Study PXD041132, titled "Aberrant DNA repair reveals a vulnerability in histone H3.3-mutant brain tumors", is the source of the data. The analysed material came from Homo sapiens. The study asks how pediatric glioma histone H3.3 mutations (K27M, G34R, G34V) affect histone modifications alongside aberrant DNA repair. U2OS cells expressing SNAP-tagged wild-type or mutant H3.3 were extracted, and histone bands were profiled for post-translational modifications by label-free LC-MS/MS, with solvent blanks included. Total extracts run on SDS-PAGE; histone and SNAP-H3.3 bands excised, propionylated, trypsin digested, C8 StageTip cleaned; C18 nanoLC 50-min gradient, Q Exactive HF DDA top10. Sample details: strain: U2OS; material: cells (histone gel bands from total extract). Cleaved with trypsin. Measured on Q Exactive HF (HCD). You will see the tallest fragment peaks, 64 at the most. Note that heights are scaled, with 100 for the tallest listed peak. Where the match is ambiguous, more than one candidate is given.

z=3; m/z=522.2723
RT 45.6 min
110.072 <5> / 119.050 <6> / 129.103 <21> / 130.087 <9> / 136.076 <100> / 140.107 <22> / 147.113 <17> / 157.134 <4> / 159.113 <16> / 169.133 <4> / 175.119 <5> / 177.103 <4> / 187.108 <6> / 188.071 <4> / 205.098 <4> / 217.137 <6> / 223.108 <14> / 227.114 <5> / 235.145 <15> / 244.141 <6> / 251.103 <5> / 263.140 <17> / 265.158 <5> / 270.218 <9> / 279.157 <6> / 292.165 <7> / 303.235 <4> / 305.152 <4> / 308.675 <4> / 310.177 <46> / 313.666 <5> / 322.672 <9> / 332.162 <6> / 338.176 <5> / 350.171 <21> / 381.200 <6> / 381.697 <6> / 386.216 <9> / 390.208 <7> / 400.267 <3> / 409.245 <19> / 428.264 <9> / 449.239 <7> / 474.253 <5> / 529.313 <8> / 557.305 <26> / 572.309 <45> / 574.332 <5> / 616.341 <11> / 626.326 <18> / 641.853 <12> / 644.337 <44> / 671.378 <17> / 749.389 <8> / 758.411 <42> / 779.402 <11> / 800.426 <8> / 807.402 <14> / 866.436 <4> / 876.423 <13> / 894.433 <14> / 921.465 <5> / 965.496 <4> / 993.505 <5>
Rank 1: SRK[Propionyl]ESYSVYVYK (90%)
Mods: propionylation on K3
Molecular formula: C72H109N17O22
Precursor mass error: +1.1 ppm
Explained intensity: 79%
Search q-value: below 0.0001
Order taken from the database: S1-R2
Assigned peaks:
- 136.076: immonium Y
- 310.177: y2
- 572.309: y4
- 644.337: b5
- 758.411: y6
- 557.305: b4
- 350.171: internal-YSV
- 129.103: y1-H2O
- 409.245: y3
- 626.326: b5-H2O
- 147.113: y1
- 671.378: y5
- 263.140: internal-VY
- 159.113: internal-SV-CO
- 235.145: internal-VY-CO
- 223.108: internal-SY-CO
- 894.433: b7
- 807.402: b6
- 876.423: b7-H2O
- 616.341: a5
- 779.402: a6
- 322.672: b5^2
- 130.087: y1-NH3
- 428.264: b3
- 529.313: a4
- 449.239: internal-SVYV
- 292.165: y2-H2O
- 279.157: b4^2
- 187.108: internal-SV
- 244.141: b2
- 332.162: internal-YSV-H2O
- 227.114: b2-NH3
- 993.505: b8
- 313.666: b5-H2O^2
- 251.103: internal-SY
- 866.436: a7
- 400.267: a3